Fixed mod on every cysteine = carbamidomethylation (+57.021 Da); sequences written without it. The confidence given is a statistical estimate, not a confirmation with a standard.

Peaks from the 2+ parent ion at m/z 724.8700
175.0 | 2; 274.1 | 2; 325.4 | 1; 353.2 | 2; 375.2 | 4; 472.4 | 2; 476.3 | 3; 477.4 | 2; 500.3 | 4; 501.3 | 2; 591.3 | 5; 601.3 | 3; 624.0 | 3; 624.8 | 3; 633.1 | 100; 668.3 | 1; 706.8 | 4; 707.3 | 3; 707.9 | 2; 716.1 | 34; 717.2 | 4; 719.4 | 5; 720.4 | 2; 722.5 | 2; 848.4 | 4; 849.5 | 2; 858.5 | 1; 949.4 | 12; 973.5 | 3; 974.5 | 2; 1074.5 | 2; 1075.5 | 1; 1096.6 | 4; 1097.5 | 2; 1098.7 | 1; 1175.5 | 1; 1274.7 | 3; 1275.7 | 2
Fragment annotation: 274.1 y(2), 353.2 b(4), 375.2 y(3), 476.3 y(4), 500.3 b(5), 501.3 b(5) M+1, 591.3 y(5), 601.3 b(6), 624.0 y(11)-H2O++, 633.1 y(11)++, 716.1 precursor-H2O++, 719.4 y(6), 720.4 y(6) M+1, 848.4 y(7), 849.5 y(7) M+1, 858.5 b(8), 949.4 y(8), 973.5 b(9), 1074.5 b(10), 1075.5 b(10) M+1, 1096.6 y(9), 1097.5 y(9) M+1, 1175.5 b(11), 1274.7 b(12), 1275.7 b(12) M+1
Ranked matches:
* LAPAFTEQDTTVR (confidence 0.99)
Chemical formula: C63H101N17O22
Calculated mass: 1447.7307 Da
Error: -3.6 ppm
Explained intensity: 87%
Bonds covered: 10 of 12
From protein: ATP synthase subunit beta (atpD, S7TQ28)
Residues: 120-132
Organism: Desulfococcus multivorans

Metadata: Sample species: Desulfococcus multivorans DSM 2059. Proteogenomic study of how Desulfobacteraceae sulfate-reducing bacteria achieve nutritional versatility. Desulfococcus multivorans 1be1 was grown on many single substrates (17 conditions), and whole-cell soluble proteomes from three biological replicates per substrate were profiled by shotgun LC-MS/MS to find substrate-specific and constitutive proteins. Sample details: strain: 1be1 (DSM 2059); material: cells; extract: whole-cell lysate, tryptic digest (soluble proteins, shotgun). Proteins were cut into peptides with trypsin. The peptides were measured on Bruker Daltonics amaZon series. Fragments were measured at unit resolution, so match them within 0.5 m/z.